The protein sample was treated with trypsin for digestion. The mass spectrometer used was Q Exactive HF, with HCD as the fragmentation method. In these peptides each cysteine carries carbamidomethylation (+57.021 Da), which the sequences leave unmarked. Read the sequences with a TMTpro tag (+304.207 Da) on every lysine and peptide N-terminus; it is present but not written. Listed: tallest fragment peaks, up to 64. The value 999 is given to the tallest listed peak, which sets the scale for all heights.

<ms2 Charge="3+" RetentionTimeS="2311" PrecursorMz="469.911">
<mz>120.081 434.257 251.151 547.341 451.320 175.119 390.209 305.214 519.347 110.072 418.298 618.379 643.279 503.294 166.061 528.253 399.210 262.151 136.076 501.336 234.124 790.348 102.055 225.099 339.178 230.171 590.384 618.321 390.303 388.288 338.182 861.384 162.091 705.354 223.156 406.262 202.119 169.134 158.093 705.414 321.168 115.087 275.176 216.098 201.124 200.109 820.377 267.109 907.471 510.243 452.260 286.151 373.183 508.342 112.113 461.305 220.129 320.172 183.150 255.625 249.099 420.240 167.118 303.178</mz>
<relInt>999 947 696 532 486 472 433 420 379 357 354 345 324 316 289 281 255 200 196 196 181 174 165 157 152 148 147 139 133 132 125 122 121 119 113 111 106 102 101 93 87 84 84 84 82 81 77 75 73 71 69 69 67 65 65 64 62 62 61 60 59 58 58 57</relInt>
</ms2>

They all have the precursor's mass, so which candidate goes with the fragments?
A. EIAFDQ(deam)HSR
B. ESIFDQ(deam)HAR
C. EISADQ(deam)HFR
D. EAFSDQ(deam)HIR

A, EIAFDQ(deam)HSR. Matching b and y ions: 11 for A, 2 for B, 5 for C and 2 for D.

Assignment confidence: 0.99
Fragment assignments:
y1 175.119
y2 262.151
y3 399.210
y3^2+ 200.109
y4 528.253
y5 643.279
y6 790.348
y7 861.384
b1 434.257
b2 547.341
b3 618.379
y1-17 158.093
y4-18 510.243
y4-18^2+ 255.625
a1 406.262
a2 519.347
a3 590.384
internal-HS 225.099
internal-Q(deam)H 267.109
imm. E 102.055
imm. H 110.072
imm. F 120.081
cleaved tag 305.214